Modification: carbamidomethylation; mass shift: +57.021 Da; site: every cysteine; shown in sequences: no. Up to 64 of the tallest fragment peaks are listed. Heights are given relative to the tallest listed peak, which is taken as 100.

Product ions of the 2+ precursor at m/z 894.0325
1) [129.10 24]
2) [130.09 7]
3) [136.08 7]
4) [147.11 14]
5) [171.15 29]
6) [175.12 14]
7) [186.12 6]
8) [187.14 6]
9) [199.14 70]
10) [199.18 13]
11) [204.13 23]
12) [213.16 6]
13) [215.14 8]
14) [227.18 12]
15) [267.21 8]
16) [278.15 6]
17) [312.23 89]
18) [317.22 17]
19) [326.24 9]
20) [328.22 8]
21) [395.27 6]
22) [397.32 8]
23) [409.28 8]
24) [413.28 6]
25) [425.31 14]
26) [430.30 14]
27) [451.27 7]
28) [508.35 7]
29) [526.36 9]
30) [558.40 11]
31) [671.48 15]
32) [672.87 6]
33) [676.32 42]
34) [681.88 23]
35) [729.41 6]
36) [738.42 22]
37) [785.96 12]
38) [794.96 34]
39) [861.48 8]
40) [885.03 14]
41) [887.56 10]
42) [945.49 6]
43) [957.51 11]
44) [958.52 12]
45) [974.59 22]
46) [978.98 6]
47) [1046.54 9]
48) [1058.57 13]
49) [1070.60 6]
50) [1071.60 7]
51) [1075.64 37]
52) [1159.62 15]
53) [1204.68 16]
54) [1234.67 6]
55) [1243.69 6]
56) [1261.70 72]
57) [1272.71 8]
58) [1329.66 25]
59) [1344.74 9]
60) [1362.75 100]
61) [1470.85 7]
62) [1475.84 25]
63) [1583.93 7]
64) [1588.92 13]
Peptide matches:
1. VVLLTGETSTDLKLLGK | very high, 99%
Formula: C80H143N19O26 | Mass error: +3.0 ppm | Matched intensity: 79% | Cleavages seen: 14 of 16 | Protein match: U5 small nuclear ribonucleoprotein 200 kDa helicase (SNRNP200, O75643) | Species: Homo sapiens | Order not shown by the fragments: T10-D11
Annotated peaks: y1-H2O (129.10), y1-NH3 (130.09), y1 (147.11), a2 (171.15), y2-H2O (186.12), int. LT-CO (187.14), b2 (199.14), int. LL-CO (199.18), y2 (204.13), int. VL (213.16), int. LT (215.14), int. LL (227.18), b3 (312.23), y3 (317.22), int. VLL (326.24), int. LLT (328.22), a4 (397.32), y4-NH3 (413.28), b4 (425.31), y4 (430.30), b5-H2O (508.35), b5 (526.36), y5 (558.40), y6 (671.48), y13-H2O 2+ (672.87), y13 2+ (681.88), y14-H2O 2+ (729.41), y14 2+ (738.42), y15-H2O 2+ (785.96), y15 2+ (794.96), p-H2O 2+ (885.03), y8 (887.56), y9 (974.59), y10 (1075.64), y11 (1204.68), y12-H2O (1243.69), y12 (1261.70), y13-H2O (1344.74), y13 (1362.75), b14 (1470.85), y14 (1475.84), b15 (1583.93), y15 (1588.92)

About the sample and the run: Biological source: Homo sapiens. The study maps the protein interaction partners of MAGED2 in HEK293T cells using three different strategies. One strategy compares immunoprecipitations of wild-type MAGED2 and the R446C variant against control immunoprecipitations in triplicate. Sample conditions: strain: HEK293T; material: cells; treatment: control immunoprecipitation. Enzyme: trypsin. The experiment used HCD for fragmentation.